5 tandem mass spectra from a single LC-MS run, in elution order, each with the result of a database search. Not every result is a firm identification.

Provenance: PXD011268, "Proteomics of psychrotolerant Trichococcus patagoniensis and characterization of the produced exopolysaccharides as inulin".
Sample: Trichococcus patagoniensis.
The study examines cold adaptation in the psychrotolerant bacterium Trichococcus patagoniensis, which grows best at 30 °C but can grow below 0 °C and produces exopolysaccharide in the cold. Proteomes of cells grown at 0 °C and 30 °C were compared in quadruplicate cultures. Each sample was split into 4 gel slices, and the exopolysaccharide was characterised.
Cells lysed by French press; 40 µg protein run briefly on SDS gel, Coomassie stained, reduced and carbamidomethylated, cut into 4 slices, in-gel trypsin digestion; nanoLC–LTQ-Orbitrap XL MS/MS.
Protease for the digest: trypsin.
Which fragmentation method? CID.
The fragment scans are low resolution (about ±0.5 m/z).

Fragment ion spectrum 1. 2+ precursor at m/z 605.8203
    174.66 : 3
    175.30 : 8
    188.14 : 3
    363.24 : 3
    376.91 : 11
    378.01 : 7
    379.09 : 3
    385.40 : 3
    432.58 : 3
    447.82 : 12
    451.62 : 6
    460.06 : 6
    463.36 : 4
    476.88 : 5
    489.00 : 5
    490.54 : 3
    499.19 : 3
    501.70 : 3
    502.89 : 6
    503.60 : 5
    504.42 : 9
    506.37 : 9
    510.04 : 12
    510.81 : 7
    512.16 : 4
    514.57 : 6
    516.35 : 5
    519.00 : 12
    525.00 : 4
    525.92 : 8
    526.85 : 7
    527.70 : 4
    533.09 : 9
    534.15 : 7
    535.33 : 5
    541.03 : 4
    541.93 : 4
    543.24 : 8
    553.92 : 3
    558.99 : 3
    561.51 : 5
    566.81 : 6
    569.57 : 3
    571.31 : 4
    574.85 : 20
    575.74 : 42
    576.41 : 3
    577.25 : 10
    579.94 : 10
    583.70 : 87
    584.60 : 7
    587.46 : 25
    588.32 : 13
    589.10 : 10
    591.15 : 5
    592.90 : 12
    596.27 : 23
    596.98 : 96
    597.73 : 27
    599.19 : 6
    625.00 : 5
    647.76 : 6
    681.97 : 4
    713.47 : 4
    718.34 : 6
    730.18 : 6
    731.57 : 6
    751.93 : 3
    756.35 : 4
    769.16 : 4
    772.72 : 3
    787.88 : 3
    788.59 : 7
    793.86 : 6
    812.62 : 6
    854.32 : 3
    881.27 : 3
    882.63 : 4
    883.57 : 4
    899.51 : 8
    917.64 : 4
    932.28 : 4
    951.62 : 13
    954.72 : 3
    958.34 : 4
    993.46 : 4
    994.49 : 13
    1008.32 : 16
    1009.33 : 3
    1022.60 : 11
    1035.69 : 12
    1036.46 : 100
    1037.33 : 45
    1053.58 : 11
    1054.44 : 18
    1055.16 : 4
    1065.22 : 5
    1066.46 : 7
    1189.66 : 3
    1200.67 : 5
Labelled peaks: none
Interpretation: none found

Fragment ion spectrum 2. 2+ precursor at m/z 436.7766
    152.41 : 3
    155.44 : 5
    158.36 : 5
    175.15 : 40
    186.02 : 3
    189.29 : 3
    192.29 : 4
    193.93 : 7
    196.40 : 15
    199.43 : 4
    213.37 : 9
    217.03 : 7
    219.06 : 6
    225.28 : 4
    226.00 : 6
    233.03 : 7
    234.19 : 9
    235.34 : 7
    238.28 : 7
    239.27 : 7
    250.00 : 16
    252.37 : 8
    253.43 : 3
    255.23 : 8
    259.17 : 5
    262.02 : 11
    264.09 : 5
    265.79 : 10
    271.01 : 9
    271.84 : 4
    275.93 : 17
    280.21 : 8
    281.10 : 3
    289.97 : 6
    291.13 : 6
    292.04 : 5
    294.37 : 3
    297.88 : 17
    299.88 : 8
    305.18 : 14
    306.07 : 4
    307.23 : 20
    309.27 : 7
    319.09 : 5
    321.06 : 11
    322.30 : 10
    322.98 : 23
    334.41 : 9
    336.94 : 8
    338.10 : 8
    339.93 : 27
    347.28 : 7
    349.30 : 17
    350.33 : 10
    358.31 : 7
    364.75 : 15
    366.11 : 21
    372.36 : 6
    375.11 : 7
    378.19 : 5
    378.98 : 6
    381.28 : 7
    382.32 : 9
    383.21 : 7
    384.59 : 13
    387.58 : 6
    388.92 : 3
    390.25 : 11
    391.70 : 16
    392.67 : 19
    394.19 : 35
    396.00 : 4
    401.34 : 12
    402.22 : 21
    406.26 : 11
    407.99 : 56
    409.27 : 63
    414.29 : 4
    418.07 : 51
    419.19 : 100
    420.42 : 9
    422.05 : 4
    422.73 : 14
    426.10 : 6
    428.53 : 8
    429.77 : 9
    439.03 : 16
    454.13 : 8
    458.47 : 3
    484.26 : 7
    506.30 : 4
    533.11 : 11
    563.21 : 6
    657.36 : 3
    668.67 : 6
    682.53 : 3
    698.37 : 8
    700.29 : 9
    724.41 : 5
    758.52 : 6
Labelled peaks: none
Interpretation: unknown

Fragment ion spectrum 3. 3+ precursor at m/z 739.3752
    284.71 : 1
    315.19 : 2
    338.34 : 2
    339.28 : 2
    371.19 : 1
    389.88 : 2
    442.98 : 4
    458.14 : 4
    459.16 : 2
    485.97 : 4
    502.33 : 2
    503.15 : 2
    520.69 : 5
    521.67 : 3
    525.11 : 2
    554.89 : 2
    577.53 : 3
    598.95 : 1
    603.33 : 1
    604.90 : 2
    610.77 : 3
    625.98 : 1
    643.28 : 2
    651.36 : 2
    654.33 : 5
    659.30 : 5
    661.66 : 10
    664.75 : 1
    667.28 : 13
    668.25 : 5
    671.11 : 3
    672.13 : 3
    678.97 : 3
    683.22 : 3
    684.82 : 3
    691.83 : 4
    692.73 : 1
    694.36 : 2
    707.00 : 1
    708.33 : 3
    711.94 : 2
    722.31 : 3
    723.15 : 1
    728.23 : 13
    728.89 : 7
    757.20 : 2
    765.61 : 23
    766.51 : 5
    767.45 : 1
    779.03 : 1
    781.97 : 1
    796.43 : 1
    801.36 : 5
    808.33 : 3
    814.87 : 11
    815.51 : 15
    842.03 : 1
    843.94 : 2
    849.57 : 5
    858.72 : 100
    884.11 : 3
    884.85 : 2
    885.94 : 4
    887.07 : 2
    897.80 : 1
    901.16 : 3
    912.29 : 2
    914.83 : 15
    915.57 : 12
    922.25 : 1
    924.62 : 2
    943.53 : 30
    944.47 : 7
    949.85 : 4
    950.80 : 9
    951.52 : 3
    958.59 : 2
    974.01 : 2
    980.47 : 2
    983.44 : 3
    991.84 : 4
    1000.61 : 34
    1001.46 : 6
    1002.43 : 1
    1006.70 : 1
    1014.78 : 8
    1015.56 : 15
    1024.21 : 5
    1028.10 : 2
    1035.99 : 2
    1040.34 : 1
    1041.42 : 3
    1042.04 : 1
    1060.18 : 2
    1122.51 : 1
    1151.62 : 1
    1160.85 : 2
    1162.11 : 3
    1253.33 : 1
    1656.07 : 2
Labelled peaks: none
Interpretation: unknown

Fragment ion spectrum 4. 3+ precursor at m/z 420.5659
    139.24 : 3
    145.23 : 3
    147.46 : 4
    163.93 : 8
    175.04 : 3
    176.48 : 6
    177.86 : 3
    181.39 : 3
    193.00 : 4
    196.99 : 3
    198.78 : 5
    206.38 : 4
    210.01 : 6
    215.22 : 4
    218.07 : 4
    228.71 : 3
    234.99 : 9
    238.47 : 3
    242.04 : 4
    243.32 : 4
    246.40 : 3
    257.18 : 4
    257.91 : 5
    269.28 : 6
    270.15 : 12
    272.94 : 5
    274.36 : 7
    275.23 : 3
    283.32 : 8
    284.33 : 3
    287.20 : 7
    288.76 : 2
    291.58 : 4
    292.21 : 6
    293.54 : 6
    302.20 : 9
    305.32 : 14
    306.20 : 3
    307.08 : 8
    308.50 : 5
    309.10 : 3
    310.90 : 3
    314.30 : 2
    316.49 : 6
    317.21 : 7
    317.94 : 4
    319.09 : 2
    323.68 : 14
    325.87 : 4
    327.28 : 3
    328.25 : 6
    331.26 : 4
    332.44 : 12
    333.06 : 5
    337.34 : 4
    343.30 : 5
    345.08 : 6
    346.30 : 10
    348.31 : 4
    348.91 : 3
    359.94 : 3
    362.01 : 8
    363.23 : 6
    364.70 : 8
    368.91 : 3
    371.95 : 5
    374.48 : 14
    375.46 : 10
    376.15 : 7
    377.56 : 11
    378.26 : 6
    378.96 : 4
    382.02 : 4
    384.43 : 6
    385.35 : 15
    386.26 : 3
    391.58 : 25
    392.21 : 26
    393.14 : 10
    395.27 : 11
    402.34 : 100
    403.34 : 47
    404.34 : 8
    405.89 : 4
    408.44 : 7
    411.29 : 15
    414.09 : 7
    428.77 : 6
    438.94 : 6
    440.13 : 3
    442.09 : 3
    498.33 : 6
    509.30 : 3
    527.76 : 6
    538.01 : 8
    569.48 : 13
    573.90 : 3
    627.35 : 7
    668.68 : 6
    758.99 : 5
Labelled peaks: none
Interpretation: none found

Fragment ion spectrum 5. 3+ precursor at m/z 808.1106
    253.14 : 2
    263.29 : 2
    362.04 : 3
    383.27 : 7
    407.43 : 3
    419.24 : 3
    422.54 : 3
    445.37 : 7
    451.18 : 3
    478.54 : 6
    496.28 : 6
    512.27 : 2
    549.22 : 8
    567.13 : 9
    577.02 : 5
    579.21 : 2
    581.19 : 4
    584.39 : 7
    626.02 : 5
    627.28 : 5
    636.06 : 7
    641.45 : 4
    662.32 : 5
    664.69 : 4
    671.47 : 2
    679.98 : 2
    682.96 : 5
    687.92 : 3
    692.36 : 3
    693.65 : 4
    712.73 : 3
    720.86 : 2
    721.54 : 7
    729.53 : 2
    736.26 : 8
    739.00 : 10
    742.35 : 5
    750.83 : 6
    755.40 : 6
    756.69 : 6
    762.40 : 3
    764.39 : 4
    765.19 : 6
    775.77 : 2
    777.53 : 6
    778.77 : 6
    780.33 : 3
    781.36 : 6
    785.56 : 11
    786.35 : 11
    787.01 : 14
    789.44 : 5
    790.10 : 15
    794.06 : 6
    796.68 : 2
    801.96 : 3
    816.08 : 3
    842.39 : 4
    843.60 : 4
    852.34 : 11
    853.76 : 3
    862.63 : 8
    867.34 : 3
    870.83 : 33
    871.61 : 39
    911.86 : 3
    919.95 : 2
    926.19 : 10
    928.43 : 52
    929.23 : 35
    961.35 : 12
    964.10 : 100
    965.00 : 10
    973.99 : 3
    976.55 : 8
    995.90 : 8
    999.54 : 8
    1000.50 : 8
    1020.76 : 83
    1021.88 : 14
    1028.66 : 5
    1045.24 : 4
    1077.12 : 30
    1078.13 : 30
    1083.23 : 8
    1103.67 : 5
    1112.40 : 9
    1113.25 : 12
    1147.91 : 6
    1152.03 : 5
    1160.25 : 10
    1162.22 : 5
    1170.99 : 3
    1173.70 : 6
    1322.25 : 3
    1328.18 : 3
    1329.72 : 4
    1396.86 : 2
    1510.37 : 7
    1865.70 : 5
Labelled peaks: none
Interpretation: unidentified